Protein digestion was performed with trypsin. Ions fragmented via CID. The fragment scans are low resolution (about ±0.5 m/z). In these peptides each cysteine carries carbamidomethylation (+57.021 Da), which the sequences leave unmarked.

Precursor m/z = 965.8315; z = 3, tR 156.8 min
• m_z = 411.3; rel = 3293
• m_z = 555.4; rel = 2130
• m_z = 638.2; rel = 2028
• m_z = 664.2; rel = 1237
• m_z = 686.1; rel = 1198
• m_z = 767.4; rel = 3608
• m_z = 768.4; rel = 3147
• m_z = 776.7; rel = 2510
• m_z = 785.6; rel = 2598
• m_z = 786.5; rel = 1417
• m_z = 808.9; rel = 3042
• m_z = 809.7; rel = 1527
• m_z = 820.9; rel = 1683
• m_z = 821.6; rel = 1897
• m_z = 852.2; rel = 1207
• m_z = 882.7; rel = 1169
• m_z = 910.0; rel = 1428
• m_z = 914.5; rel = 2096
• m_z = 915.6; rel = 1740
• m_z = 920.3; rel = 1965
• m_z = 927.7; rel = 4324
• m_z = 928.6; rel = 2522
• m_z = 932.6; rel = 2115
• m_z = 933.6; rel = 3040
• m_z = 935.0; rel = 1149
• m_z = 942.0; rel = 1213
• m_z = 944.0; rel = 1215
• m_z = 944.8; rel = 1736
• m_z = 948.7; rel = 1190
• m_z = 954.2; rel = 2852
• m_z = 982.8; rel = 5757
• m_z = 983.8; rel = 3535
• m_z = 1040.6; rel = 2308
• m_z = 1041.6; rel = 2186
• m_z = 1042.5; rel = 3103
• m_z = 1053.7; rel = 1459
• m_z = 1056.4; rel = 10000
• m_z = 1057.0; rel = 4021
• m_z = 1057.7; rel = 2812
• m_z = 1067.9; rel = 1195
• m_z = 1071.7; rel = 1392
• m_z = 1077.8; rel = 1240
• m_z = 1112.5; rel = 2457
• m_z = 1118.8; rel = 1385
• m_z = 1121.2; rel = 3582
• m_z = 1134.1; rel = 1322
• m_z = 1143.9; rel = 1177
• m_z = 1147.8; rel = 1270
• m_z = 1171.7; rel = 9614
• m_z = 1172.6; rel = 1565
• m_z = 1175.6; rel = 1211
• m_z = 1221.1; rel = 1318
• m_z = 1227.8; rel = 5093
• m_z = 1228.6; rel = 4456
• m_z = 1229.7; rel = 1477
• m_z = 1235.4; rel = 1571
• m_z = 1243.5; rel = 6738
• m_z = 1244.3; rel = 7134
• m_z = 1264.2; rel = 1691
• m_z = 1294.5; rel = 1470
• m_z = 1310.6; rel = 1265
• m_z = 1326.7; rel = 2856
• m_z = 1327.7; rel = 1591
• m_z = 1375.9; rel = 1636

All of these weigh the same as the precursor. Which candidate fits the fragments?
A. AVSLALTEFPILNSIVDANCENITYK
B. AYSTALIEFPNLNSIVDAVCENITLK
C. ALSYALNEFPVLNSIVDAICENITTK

AVSLALTEFPILNSIVDANCENITYK, listed as A. Compare the matched b and y ions: 16 for A, 0 for B and 1 for C.

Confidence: 99%
Peak identities:
411.3: y3
555.4: b6
664.2: y11^2
767.4: y6
776.7: b15-18^2
785.6: b8 or b15^2
820.9: y14^2
927.7: y7
928.6: y7 M+1
932.6: b9
982.8: y17^2
1056.4: y18^2
1112.5: y9
1227.8: y21^2 or y10
1243.5: b23^2
1326.7: y11
1327.7: y11 M+1